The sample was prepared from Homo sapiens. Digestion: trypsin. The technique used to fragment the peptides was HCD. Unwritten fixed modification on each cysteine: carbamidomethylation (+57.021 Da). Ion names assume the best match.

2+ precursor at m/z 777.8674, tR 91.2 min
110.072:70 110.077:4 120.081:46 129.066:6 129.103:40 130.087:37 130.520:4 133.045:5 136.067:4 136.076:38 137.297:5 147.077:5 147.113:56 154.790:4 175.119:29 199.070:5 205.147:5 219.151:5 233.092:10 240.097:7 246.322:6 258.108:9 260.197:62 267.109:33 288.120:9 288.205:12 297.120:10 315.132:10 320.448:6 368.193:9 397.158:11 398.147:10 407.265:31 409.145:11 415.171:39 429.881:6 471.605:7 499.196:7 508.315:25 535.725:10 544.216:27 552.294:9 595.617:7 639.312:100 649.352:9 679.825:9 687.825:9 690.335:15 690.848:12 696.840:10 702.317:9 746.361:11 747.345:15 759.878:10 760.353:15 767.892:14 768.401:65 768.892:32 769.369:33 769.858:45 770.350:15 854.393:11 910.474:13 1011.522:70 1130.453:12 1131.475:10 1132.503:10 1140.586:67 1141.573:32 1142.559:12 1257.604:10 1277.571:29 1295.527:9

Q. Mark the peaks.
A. {"y1 +K": 147.11, "y2 +L": 260.20, "y3 +F": 407.27, "y4 +T": 508.32, "y7 +ECI": 910.47, "y8 +T": 1011.52, "y10(2+) +HE": 639.31, "b3 +YNH": 415.17, "b4 +E": 544.22, "b10": 1295.53, "y1-18": 129.10, "y1-17": 130.09, "y11-17(2+)": 687.83, "b3-18": 397.16, "b3-17": 398.15, "b9-18": 1130.45, "int HE": 267.11, "immonium H": 110.07, "immonium F": 120.08, "immonium C(cam)": 133.05, "immonium Y": 136.08}

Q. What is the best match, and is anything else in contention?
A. YNHETECITFLK [0.99]